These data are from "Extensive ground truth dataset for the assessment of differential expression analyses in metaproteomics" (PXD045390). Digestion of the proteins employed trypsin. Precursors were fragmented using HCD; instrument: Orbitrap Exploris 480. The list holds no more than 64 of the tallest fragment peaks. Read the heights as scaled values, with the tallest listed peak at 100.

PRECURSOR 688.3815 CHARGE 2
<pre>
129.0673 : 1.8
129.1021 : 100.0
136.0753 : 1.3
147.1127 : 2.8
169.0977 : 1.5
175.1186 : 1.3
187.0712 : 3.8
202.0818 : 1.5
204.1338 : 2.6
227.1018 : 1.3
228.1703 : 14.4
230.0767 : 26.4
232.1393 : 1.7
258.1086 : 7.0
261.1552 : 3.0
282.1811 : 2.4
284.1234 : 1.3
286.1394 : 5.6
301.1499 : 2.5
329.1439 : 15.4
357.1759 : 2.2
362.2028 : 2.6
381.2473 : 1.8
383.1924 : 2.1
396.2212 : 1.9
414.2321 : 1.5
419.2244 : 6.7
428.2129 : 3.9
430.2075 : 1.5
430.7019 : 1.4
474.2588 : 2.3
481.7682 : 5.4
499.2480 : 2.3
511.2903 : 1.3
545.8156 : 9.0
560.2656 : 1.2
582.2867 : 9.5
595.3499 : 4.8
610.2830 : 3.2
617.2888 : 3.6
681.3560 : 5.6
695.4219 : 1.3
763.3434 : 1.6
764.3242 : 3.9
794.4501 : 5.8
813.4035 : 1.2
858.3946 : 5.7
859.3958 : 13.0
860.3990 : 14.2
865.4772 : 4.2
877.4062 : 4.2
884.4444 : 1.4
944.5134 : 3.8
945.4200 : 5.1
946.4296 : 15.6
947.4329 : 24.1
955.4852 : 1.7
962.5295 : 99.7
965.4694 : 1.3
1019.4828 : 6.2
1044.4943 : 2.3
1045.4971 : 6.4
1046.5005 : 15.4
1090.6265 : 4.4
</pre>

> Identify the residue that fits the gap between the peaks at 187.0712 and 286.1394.
They sit 99.0682 apart, and that matches valine (V) (residue mass 99.0684).

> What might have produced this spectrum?
ADVKPALVYGTGGK - 99%

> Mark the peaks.
129.1021,y1-H2O
962.5295,y10
582.2867,y6
545.8156,y11++
419.2244,y5
286.1394,b3
681.3560,y7
481.7682,y10++
595.3499,y12++
1090.6265,y11
865.4772,y9
944.5134,y10-H2O
187.0712,b2
261.1552,y3
147.1127,y1
204.1338,y2
362.2028,y4
282.1811,internal PAL
396.2212,b4-H2O
381.2473,internal PALV
414.2321,b4
511.2903,b5
136.0753,Imm-Y

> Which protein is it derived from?
Outer membrane basic lipo-protein (RL0196, Q1MMW7, Rhizobium johnstonii), residues 21 to 34 (shared; other genes: 13).

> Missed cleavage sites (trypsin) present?
It has none.

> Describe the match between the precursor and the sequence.
Taking 688.3826 as the calculated m/z, the error equals -1.6 ppm.